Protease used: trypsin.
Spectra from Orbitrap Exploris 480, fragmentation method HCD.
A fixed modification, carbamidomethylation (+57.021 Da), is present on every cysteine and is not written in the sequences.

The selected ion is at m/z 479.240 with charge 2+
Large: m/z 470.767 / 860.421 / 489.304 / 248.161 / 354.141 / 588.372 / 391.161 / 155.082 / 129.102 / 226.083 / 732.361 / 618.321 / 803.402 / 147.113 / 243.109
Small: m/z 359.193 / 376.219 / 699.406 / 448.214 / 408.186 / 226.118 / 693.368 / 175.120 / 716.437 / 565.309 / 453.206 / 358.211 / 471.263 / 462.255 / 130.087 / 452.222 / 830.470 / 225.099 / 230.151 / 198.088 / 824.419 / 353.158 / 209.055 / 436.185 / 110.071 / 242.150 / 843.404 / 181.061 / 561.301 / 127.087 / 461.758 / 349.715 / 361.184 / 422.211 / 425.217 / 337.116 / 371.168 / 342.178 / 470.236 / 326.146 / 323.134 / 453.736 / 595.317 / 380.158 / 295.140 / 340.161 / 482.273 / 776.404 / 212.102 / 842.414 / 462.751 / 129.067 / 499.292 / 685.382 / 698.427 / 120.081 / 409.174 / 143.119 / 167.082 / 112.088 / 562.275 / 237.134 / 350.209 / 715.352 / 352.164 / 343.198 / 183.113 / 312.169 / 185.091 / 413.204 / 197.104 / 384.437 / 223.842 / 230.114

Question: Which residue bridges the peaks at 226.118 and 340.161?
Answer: Taking the difference yields 114.043, in agreement with asparagine (N), residue mass 114.043.

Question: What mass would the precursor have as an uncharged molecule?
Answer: Take the m/z, subtract 1.00728, multiply what remains by 2, and you get 956.465 Da.

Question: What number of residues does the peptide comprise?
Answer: It contains 10 residues.

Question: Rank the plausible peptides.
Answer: PGANGLSGER - near certain

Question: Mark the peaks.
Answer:
860.421 → y(9)
155.082 → b(2)
732.361 → y(7)
618.321 → y(6)
803.402 → y(8)
243.109 → internal-GAN
448.214 → y(4)
226.118 → b(3)
175.120 → y(1)
843.404 → y(9)-NH3
561.301 → y(5)
127.087 → a(2)
361.184 → y(3)
470.236 → precursor-H2O^2
323.134 → b(4)-NH3
380.158 → b(5)-NH3
340.161 → b(4)
842.414 → y(9)-H2O
112.088 → imm. R-NH3
312.169 → a(4)